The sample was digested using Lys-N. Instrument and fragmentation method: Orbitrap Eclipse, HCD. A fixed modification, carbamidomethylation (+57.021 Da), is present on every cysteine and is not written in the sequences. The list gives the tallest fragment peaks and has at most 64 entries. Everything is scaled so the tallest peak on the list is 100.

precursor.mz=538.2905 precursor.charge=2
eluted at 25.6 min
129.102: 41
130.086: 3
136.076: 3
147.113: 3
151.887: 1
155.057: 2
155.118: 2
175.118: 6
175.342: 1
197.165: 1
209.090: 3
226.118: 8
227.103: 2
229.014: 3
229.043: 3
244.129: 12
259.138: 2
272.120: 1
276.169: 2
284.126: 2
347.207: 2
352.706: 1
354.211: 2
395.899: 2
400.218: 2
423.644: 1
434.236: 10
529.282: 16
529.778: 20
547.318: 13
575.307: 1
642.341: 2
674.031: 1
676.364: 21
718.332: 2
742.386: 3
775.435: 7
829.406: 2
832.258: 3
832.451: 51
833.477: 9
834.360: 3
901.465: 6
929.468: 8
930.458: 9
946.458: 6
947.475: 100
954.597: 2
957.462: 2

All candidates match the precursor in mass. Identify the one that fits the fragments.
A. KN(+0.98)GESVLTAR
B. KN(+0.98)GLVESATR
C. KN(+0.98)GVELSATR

Select C (KN(+0.98)GVELSATR). b and y ions that find a matching peak: 7 for A, 10 for B and 13 for C.

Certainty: 0.99
What each peak is: y1 175.118, b2-H2O 226.118, b2-NH3 227.103, b2 244.129, y2-NH3 259.138, y2 276.169, b3-NH3 284.126, y3 347.207, b4 400.218, y4 434.236, precursor-H2O++ 529.282, precursor-NH3++ 529.778, y5 547.318, b6 642.341, y6 676.364, y7 775.435, y8 832.451, b9 901.465, y9-H2O 929.468, y9-NH3 930.458, y9 947.475